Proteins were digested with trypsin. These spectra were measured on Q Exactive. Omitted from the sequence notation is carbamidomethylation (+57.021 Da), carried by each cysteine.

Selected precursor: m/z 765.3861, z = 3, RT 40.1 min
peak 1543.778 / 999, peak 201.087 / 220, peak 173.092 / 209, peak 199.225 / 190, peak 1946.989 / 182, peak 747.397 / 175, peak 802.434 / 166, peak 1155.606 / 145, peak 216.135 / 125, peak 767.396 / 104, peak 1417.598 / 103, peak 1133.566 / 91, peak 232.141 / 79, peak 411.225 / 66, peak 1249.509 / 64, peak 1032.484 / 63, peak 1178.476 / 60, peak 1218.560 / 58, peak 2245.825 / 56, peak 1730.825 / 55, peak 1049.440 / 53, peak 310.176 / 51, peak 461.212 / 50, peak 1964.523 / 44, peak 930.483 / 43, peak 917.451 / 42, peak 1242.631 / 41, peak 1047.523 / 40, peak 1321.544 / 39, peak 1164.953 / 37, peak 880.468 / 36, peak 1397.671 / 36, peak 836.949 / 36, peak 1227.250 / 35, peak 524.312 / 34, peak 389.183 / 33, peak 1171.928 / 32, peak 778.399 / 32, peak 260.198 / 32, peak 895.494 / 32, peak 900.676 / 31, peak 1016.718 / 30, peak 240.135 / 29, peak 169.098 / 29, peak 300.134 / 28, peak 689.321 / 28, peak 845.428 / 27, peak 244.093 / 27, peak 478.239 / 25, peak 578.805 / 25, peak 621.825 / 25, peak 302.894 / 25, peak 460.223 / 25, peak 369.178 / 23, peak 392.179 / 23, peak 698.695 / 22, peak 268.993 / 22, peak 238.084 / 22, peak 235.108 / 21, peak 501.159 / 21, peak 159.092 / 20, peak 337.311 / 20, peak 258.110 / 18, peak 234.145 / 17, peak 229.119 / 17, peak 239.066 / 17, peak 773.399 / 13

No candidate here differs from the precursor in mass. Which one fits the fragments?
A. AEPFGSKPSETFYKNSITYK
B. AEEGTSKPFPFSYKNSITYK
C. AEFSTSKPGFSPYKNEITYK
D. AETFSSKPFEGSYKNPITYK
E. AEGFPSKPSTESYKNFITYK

Pick C, AEFSTSKPGFSPYKNEITYK. Ion matches (b and y): 5 for A, 5 for B, 13 for C, 6 for D and 7 for E.

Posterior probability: 0.99
What each peak is:
- a2, 173.092
- b2, 201.087
- internal-SK, 216.135
- internal-FS, 235.108
- internal-NE, 244.093
- y2, 310.176
- internal-PGFS, 389.183
- y3, 411.225
- y4, 524.312
- y10²⁺, 621.825
- y18³⁺, 698.695
- y6, 767.396
- y7, 895.494
- y16²⁺, 930.483
- y18²⁺, 1047.523
- y9, 1155.606
- y10, 1242.631
- y13, 1543.778
- y17, 1946.989